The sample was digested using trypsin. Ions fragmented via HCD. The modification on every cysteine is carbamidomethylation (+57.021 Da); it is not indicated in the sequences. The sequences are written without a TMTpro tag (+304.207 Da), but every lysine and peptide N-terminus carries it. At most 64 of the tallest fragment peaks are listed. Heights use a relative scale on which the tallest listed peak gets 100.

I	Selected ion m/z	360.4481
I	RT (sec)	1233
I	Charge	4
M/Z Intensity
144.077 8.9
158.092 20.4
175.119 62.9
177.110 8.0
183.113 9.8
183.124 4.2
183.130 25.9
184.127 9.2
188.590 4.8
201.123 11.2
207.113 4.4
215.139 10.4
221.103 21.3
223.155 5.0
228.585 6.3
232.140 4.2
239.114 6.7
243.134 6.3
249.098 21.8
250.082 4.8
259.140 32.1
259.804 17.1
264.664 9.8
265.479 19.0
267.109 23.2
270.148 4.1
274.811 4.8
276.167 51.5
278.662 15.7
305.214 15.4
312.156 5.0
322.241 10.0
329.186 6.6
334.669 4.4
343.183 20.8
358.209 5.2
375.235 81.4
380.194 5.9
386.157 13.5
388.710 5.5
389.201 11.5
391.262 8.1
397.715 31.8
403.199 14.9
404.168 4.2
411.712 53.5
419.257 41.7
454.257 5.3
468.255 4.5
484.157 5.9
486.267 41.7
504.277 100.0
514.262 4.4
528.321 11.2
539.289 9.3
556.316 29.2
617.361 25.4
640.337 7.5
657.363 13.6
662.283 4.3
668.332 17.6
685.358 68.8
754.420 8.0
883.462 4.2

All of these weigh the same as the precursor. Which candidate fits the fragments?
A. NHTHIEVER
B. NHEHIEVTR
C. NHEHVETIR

Answer: B

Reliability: almost certain
Peak annotations:
504.277: y4
375.235: y3
685.358: b3
175.119: y1
411.712: b4++
276.167: y2
486.267: y4-H2O
419.257: b1
259.140: y2-NH3
556.316: b2
617.361: y5
267.109: HE internal
249.098: HE-H2O internal
343.183: b3++
158.092: y1-NH3
668.332: b3-NH3
278.662: b2++
305.214: tag ion
403.199: b4-NH3++
657.363: a3
386.157: HEH-H2O internal
201.123: VT internal
528.321: a2
215.139: IE-CO internal
183.113: VT-H2O internal
539.289: b2-NH3
391.262: a1
754.420: y6
239.114: HE-CO internal
243.134: IE internal
380.194: EHI internal
358.209: y3-NH3
274.811: b4+++
468.255: b5++
334.669: b3-NH3++
404.168: HEH internal
883.462: y7
270.148: b2-NH3++